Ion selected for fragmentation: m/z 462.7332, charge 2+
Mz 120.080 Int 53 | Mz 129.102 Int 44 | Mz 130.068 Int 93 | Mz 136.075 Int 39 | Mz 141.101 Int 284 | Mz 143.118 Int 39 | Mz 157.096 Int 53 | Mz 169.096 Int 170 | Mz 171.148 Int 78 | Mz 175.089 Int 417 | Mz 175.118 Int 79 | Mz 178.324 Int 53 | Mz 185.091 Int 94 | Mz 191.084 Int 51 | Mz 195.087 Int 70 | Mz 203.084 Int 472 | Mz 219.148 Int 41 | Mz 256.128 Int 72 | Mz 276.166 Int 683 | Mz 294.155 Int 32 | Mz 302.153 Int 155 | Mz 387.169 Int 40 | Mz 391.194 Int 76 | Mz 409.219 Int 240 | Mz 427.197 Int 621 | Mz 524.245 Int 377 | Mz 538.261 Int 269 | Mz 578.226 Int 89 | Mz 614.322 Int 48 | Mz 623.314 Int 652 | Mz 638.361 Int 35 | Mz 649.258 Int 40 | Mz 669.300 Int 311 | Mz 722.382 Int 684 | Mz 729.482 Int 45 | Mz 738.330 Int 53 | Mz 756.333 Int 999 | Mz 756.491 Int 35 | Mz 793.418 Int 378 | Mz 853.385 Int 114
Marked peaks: {"175.12": "y1+ +R", "409.22": "y3+ +AY", "524.25": "y4+ +D", "623.31": "y5+ +V", "722.38": "y6+ +V", "793.42": "y7+ +A", "203.08": "b2+ +MA", "302.15": "b3+ +V", "175.09": "a2+", "136.08": "Imm-Y"}
Best candidate: MAVVDAYR
Confidence: firm
Other contenders: none close
Modifications: none; Error: -1.8 ppm; Matched intensity: 43%; Cleavages seen: 6 of 7; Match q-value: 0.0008; Residues whose order the peaks leave open: A6-Y7
Looks chimeric with: APSMFDTR (2+, m/z 462.72): b2+ 169.10, b3+ 256.13, y2+ 276.17, b4+ 387.17, y3+ 391.19, y4+ 538.26, y5+ 669.30, y6+ 756.33, y7+ 853.39

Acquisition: Species listed for the study: Yarrowia lipolytica and Rhodotorula toruloides. The sample: strain: IFO0880; material: cells; method: label-free data-dependent acquisition, Orbitrap Fusion Lumos. Enzyme: trypsin. Peptides were fragmented with HCD.